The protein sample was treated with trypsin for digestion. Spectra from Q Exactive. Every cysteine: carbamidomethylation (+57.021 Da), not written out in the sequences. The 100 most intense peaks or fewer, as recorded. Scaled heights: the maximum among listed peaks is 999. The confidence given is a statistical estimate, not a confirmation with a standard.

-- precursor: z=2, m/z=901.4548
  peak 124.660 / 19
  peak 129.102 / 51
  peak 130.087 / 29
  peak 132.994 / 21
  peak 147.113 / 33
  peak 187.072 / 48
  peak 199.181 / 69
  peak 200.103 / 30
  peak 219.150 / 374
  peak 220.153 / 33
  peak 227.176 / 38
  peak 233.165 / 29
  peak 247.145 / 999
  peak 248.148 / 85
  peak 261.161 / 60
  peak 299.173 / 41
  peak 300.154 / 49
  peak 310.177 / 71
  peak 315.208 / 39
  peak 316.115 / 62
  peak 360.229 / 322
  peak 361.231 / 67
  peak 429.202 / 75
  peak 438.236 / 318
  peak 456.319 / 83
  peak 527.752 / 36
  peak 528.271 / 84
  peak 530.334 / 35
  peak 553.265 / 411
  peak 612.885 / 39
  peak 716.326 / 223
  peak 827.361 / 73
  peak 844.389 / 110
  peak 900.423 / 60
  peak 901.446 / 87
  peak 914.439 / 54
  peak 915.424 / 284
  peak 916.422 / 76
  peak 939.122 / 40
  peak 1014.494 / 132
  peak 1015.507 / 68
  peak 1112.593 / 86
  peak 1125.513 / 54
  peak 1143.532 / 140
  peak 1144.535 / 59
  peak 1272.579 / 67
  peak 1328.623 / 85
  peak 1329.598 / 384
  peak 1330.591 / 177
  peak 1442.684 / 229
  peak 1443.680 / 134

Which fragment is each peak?
- y1-H2O, 129.102
- y1-NH3, 130.087
- y1, 147.113
- GE internal, 187.072
- IL-CO internal, 199.181
- AQ internal, 200.103
- a2, 219.150
- a2 isotope, 220.153
- IL internal, 227.176
- FI-CO internal, 233.165
- b2, 247.145
- b2 isotope, 248.148
- FI internal, 261.161
- VAQ internal, 299.173
- LGE internal, 300.154
- y2, 310.177
- GEE internal, 316.115
- b3, 360.229
- b3 isotope, 361.231
- LGEE internal, 429.202
- y4, 438.236
- b5, 530.334
- y5, 553.265
- y6, 716.326
- y7-NH3, 827.361
- y7, 844.389
- y8, 915.424
- y8 isotope, 916.422
- y9, 1014.494
- y10, 1143.532
- y10 isotope, 1144.535
- y11, 1272.579
- y12, 1329.598
- y12 isotope, 1330.591
- y13, 1442.684
- y13 isotope, 1443.680

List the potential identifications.
VFILGEEVAQYN(deam)GAYK
How sure: 0.99

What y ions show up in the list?
y1, y2, y4, y5, y6, y7, y8, y9, y10, y11, y12 and y13.

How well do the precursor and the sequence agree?
theoretical_mz=901.4540; error=+0.9 ppm.